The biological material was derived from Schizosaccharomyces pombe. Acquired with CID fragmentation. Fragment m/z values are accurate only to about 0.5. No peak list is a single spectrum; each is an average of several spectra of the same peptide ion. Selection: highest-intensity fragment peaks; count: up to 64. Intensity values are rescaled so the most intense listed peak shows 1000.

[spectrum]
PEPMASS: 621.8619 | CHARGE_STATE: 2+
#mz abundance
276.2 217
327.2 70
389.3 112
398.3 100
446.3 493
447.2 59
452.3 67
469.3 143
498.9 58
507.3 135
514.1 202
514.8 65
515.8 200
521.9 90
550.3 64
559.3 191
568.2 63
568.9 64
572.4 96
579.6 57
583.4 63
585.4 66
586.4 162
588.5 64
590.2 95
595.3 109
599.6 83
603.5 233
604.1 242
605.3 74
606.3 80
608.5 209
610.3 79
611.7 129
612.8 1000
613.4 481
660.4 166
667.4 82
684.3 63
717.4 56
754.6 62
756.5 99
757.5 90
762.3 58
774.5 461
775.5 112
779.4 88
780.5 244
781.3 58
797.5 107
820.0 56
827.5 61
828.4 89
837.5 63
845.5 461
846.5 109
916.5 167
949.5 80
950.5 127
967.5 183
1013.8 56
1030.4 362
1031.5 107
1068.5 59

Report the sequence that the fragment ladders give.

Precursor m/z = 621.8619, charge = 2+, neutral mass = 1241.709 Da.

y series, reading in from the C-terminus, initial value water plus a proton (19.018):
y2 276.2: +257.2 = possibly A + W, or E + K/Q, or R + T
y3 389.3: +113.1 = L/I
y4 446.3: +57.0 = G
y5 559.3: +113.0 = L/I
y6 660.4: +101.1 = T
y7 774.5: +114.1 = N
y8 845.5: +71.0 = A
y9 916.5: +71.0 = A
y10 1030.4: +113.9 = N
MH+ exceeds the last y ion by 212.3, corresponding to possibly D + P, or L/I + V

The b series goes from the N-terminus, and its starting value is a proton (1.007):
b ion 327.2: +326.2 = tentatively Y + Y
b ion 398.3: +71.1 = A
b ion 469.3: +71.0 = A
b ion 583.4: +114.1 = N
b ion 684.3: +100.9 = T
b ion 797.5: +113.2 = L/I
b ion 967.5: +170.0 = possibly A + V, or G + L/I
b ion 1068.5: +101.0 = T
Remaining mass between the last b ion and MH+ - H2O: 156.2 = R

What the steps support is <gap 212.3>NAANTLGLTR; they leave the rest open. I and L are not distinguished.

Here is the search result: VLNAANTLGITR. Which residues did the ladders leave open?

- VL: calculated 212.152, observed 212.3
The peptide's calculated mass is 1241.709 Da.

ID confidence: 0.99
Fragment annotation: 612.8 = p-H2O^2, 446.3 = y4, 845.5 = y8, 774.5 = y7, 1030.4 = y10, 780.5 = b8-NH3, 276.2 = y2, 515.8 = y10^2, 559.3 = y5, 967.5 = b10, 916.5 = y9, 660.4 = y6, 469.3 = b5, 950.5 = b10-NH3, 389.3 = y3, 775.5 = y7+i, 846.5 = y8+i, 797.5 = b8, 1031.5 = y10+i, 398.3 = b4, 756.5 = y7-H2O, 572.4 = y11^2, 779.4 = b8-H2O, 667.4 = b7-NH3, 949.5 = b10-H2O, 327.2 = b3, 452.3 = b5-NH3, 684.3 = b7, 583.4 = b6, 837.5 = b9-NH3, 827.5 = y8-H2O, 447.2 = y4+i, 1068.5 = b11